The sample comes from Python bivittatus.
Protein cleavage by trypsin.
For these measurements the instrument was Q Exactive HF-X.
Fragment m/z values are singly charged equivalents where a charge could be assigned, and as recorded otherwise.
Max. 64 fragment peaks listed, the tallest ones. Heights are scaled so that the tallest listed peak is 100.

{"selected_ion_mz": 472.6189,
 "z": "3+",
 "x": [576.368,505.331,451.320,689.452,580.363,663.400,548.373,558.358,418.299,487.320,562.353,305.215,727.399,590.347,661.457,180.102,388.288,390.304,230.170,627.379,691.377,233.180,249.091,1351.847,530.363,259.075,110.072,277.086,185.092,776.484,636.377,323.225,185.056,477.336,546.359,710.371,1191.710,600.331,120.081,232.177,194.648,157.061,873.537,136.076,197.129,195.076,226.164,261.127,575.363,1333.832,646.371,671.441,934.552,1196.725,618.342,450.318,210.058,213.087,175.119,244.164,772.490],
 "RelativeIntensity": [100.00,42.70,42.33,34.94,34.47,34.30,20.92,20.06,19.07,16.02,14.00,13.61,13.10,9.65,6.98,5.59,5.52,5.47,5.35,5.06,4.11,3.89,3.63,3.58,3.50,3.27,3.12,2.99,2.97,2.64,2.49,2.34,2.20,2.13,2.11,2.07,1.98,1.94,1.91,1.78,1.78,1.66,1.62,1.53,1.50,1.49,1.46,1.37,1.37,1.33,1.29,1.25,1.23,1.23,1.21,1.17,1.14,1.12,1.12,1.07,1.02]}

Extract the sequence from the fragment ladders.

The precursor sits at m/z 472.6189 with charge 3+, so the neutral mass is 1414.835 Da.

y-ion series, C-terminus onward, starting at 19.018 (water plus a proton):
y1 451.320: +432.302 = K(+304.21)
y2 580.363: +129.043 = E
y3 727.399: +147.036 = M(+15.99)
Last y ion to MH+: 688.44 = an open gap

b ladder (N-terminus first), start = proton (1.007):
b1 418.299: +417.292 = L/I with the terminal +304.21
b2 505.331: +87.032 = S
b3 576.368: +71.037 = A
b4 689.452: +113.084 = L/I
Interval from the last b ion to the full peptide (MH+ less H2O): 708.38 = an open gap

The sequence assigned to this spectrum is (tmtpro)-LSAIM(ox)EK(tmtpro), and its computed mass is 1414.835 Da. Note that the steps do not separate L from I.

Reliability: 0.99
Peak annotations: y_1++ at 226.164 | internal-M(ox)E-CO at 249.091 | internal-M(ox)E-H2O at 259.075 | internal-IM(ox) at 261.127 | internal-M(ox)E at 277.086 | intact tag at 305.215 | a_1 at 390.304 | b_1 at 418.299 | y_1 at 451.320 | a_2 at 477.336 | b_2-H2O at 487.320 | b_2 at 505.331 | a_3 at 548.373 | b_3-H2O at 558.358 | y_2-H2O at 562.353 | b_3 at 576.368 | y_2 at 580.363 | a_4 at 661.457 | y_3-CH4SO at 663.400 | b_4-H2O at 671.441 | b_4 at 689.452 | y_3-NH3 at 710.371 | y_3 at 727.399 | b_5-CH4SO at 772.490 | y_4-CH4SO at 776.484 | y_6-CH4SO at 934.552